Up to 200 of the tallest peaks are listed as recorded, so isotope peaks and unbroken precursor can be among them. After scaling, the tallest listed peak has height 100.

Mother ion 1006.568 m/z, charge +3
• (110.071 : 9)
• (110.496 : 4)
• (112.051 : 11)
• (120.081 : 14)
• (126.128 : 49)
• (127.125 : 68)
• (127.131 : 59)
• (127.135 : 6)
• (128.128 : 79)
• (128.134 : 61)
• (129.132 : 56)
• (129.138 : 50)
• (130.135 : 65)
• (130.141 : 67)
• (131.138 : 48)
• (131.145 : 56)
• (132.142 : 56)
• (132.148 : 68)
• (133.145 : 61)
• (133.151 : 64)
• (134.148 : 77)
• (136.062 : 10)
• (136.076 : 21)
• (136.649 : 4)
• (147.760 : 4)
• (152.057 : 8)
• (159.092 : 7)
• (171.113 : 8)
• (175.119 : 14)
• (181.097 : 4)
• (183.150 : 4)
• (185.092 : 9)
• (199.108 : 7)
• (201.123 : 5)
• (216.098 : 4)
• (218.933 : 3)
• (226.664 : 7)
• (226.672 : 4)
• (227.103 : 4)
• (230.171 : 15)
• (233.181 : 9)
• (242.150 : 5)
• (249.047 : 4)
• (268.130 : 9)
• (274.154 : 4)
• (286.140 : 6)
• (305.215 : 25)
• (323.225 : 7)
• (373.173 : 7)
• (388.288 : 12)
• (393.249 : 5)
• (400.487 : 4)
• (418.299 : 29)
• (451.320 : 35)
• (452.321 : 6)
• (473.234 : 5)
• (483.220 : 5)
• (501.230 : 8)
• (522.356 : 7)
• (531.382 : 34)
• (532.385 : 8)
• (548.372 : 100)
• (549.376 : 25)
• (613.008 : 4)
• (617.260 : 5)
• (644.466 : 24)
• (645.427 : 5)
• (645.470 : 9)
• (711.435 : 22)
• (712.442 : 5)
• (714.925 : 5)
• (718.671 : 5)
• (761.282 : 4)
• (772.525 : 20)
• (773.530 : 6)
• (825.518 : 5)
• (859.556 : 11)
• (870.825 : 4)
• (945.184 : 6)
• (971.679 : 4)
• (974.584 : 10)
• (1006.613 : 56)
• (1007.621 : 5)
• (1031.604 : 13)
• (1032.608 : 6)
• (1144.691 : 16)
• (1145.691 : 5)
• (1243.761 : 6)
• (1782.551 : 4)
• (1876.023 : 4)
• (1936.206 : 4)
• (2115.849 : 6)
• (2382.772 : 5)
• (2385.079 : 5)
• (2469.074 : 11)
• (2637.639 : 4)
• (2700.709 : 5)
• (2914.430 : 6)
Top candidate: [+304.2071]-LIIQSN[+0.9840]GLVTTTPTSSQFLYPK[+304.2071]
Reliability: very strong, 99%
PTMs: a TMTpro tag on the N-terminus, deamidation on N6 and a TMTpro tag on K22
Calculated monoisotopic mass: 3016.6982 Da
Backbone bonds with an ion: 12 of 21
Species: Homo sapiens
Order not fixed by the main ion series: T10-L19
Fragment assignments:
120.081	Imm-F
126.128	tag reporter
127.125	tag reporter
127.131	tag reporter
127.135	tag reporter
128.128	tag reporter
128.134	tag reporter
129.132	tag reporter
129.138	tag reporter
130.135	tag reporter
130.141	tag reporter
131.138	tag reporter
131.145	tag reporter
132.142	tag reporter
132.148	tag reporter
133.145	tag reporter
133.151	tag reporter
134.148	tag reporter
136.076	Imm-Y
171.113	internal-GL
181.097	internal-TP-H2O
199.108	internal-TP
201.123	internal-VT
216.098	internal-QS
242.150	internal-IQ
286.140	internal-N[+0.9840]GL
305.215	tag ion
373.173	internal-SN[+0.9840]GL
418.299	b1
451.320	y1
452.321	y1 isotope
501.230	internal-PTSSQ
531.382	b2
532.385	b2 isotope
548.372	y2
549.376	y2 isotope
644.466	b3
645.470	b3 isotope
711.435	y3
712.442	y3 isotope
772.525	b4
773.530	b4 isotope
859.556	b5
974.584	b6
1031.604	b7
1032.608	b7 isotope
1144.691	b8
1145.691	b8 isotope
1243.761	b9

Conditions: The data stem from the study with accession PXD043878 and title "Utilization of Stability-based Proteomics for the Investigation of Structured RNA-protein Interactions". The origin of the sample is Homo sapiens. Proteins were proteolysed with trypsin. Fragmentation was carried out by HCD, with Orbitrap Exploris 480 as the instrument.